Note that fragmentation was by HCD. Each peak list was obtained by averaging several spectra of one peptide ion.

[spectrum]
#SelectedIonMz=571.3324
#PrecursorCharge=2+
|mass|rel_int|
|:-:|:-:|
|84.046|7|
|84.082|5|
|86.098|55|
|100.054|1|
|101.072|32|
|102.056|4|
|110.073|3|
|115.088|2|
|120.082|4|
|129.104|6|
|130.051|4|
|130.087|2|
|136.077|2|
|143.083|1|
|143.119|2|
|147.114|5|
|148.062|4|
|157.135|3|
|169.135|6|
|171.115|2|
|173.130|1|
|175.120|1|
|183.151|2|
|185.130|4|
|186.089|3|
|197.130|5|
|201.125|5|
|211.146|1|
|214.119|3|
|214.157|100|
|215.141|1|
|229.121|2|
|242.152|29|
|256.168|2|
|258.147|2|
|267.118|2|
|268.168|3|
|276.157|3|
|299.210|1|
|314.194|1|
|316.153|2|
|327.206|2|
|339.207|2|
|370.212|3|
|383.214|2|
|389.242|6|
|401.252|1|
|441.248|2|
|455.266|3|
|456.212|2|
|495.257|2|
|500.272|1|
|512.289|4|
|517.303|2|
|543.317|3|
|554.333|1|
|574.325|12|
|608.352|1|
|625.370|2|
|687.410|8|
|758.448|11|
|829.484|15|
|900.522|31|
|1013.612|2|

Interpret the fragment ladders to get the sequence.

The precursor at m/z 571.3324, charge 2+, has a neutral mass of 1140.650 Da.

Reading the y ions from the C-terminus, with water plus a proton (19.018) as the start:
y1 147.114: +128.096 = K
y2 276.157: +129.043 = E
y3 389.242: +113.085 = L/I
y4 517.303: +128.061 = Q
y5 574.325: +57.022 = G
y6 687.410: +113.085 = L/I
y7 758.448: +71.038 = A
y8 829.484: +71.036 = A
y9 900.522: +71.038 = A
y10 1013.612: +113.090 = L/I
MH+ exceeds the last y ion by 128.05, corresponding to a mass that would fit Q, or A + G

Take a proton (1.007) as the start and read the b series from the N-terminus:
b2 242.152: +241.145 = a mass that would fit L/I + Q
b? 455.266: +213.114 = a mass that would fit G + R, or N + V
b? 625.370: +170.104 = a mass that would fit A + V, or G + L/I

These singly charged ions give only part of the sequence: {128.05}LAAALGQLEK. L stands for leucine or isoleucine, which have the same mass.

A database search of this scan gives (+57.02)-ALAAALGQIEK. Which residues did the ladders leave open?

128.05 = (+57.02)-A (calculated 128.059)
Total: 1140.650 Da calculated, 1140.650 Da from the precursor.

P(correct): 99%
Labelled peaks: 84.046 = immonium E-H2O | 84.082 = immonium K-NH3 | 86.098 = immonium L/I | 101.072 = a1 | 102.056 = immonium E | 115.088 = int. AA-CO | 129.104 = y1-H2O | 130.087 = y1-NH3 | 143.083 = int. AA | 143.119 = int. LG-CO | 147.114 = y1 | 157.135 = int. LA-CO | 171.115 = int. LG | 185.130 = int. LA | 186.089 = int. GQ | 214.119 = int. AAA | 214.157 = a2 | 242.152 = b2 | 256.168 = int. LAA | 258.147 = y2-H2O | 276.157 = y2 | 327.206 = int. LAAA | 370.212 = int. ALGQ | 389.242 = y3 | 455.266 = b5 | 500.272 = y4-NH3 | 517.303 = y4 | 574.325 = y5 | 625.370 = b7 | 687.410 = y6 | 758.448 = y7 | 829.484 = y8 | 900.522 = y9 | 1013.612 = y10